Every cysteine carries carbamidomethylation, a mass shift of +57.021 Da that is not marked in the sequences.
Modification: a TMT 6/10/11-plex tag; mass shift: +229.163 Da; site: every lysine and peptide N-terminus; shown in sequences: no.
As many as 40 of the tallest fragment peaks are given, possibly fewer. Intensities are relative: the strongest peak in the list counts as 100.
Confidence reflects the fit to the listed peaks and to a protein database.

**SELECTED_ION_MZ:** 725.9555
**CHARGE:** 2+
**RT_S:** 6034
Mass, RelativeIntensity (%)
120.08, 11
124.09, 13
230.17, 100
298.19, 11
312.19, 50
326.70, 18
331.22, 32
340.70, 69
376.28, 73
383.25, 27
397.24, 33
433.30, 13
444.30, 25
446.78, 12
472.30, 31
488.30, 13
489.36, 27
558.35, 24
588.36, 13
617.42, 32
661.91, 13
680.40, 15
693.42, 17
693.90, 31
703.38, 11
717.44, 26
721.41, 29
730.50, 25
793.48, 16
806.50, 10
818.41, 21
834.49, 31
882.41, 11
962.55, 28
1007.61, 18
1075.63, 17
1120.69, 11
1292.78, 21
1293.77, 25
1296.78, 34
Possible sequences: {"TINYIQLK": "secure"}
Monoisotopic mass: 1449.8961 Da; Mass error: +0.2 ppm; Intensity explained: 51%; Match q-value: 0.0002; Source protein: Toll-like receptor 9 (TWF2, A0ABI8A3K9); Location: 197-204
Assignments:
m/z 230.17: cleaved tag
m/z 376.28: y1
m/z 331.22: b1
m/z 617.42: y3
m/z 834.49: b5
m/z 721.41: b4
m/z 962.55: b6
m/z 489.36: y2
m/z 717.44: prec-NH3 2+
m/z 444.30: b2
m/z 730.50: y4
m/z 558.35: b3
m/z 1007.61: y6
m/z 693.42: a4
m/z 1075.63: b7
m/z 1120.69: y7
m/z 806.50: a5

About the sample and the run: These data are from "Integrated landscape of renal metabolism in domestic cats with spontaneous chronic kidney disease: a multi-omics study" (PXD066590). The material is from Felis catus. Experimental condition: material: kidney medulla. Proteins were proteolysed with trypsin. These spectra were measured on Orbitrap Fusion Lumos.